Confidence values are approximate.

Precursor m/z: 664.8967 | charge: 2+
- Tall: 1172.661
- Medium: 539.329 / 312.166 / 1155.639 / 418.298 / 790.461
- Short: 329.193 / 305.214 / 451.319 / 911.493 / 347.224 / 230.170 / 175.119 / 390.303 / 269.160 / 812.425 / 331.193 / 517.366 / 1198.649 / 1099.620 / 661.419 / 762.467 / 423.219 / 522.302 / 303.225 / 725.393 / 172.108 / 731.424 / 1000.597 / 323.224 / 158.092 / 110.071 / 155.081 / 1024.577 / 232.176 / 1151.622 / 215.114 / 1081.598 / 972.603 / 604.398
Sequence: [TMTpro]-IVSGEPLPGR, 0.99
Formula: C53[13C]7H102N14[15N]2O17 | Calculated mass: 1327.7784 Da | Mass error: +0.3 ppm | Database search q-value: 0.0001 | Order not shown by the fragments: P6-L7, P8-G9
Annotation:
mz,ion
175.119,y1
329.193,y3
539.329,y5
725.393,y7
812.425,y8
911.493,y9
418.298,b1
517.366,b2
604.398,b3
661.419,b4
790.461,b5
1000.597,b7
158.092,y1-NH3
215.114,y2-NH3
312.166,y3-NH3
522.302,y5-NH3
390.303,a1
762.467,a5
972.603,a7
305.214,whole tag

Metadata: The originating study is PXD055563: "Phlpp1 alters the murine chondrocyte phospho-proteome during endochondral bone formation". Sampled organism(s): Mus musculus. Conditions of this sample: material: chondrocytes; extract: total protein (unenriched); fraction: 04. The proteins were cleaved with trypsin. The data come from Orbitrap Fusion Lumos.